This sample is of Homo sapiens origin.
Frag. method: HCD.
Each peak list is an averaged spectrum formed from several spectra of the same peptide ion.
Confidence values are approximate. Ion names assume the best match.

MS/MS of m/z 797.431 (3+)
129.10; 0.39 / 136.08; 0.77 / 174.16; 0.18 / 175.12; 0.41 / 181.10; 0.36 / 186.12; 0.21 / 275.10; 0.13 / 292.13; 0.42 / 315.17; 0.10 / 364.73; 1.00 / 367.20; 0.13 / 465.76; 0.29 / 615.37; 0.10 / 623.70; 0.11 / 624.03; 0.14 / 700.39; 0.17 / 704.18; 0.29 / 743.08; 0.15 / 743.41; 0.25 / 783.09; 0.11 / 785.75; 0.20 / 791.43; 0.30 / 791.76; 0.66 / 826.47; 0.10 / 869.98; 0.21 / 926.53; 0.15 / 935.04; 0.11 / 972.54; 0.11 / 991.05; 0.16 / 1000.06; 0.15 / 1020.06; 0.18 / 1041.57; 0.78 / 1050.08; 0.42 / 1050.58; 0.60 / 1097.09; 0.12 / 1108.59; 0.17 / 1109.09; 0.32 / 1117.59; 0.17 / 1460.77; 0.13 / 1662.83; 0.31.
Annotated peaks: imm. Y (136.08); y1 (175.12); b2-NH3 (275.10); b2 (292.13); y6++ (364.73); y8++ (465.76); y5 (615.37); y12++ (700.39); y19+++ (743.08); y19+++ M+1 (743.41); precursor-H2O+++ (791.43); precursor-NH3+++ (791.76); y15-NH3++ (869.98); y16-NH3++ (926.53); y16++ (935.04); y17-NH3++ (991.05); y18++ (1050.08); y18++ M+1 (1050.58); b19++ (1108.59); b19++ M+1 (1109.09); b12 (1460.77); b14 (1662.83)
Call: YQTELSLRQLVESDINGLRR (90%)
Theoretical neutral mass: 2389.2714 Da; Protein match: Keratin, type I cuticular Ha1 (KRT31, Q15323); Location: 145-164; Species: Homo sapiens